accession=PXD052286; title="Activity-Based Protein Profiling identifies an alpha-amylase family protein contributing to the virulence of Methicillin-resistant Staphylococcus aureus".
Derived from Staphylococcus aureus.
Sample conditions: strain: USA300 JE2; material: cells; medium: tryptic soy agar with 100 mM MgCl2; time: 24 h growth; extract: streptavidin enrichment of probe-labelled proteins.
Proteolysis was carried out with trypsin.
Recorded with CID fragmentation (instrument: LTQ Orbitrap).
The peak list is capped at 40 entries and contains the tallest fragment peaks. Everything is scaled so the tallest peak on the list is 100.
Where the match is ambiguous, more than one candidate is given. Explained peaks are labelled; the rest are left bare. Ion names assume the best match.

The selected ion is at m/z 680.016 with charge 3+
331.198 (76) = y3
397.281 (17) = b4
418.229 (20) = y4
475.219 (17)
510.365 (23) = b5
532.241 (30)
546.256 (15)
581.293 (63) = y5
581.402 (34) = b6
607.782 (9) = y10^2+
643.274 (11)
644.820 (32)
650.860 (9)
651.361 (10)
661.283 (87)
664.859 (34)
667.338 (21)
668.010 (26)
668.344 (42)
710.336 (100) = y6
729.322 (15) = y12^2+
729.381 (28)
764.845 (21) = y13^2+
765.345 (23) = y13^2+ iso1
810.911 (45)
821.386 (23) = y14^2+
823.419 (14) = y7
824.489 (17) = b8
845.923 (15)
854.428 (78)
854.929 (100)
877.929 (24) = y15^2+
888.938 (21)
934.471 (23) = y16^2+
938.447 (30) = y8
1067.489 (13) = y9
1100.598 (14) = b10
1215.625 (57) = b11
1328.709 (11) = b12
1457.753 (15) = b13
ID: VAIILANEFEDIEYSSPK
Match confidence: firm
Modifications: none
Elemental formula: C93H144N20O31
Theoretical neutral mass: 2037.0306 Da
Explained intensity: 51%
Backbone bonds with an ion: 13 of 17
Organism: Staphylococcus aureus
Neutral mass: 2037.026 Da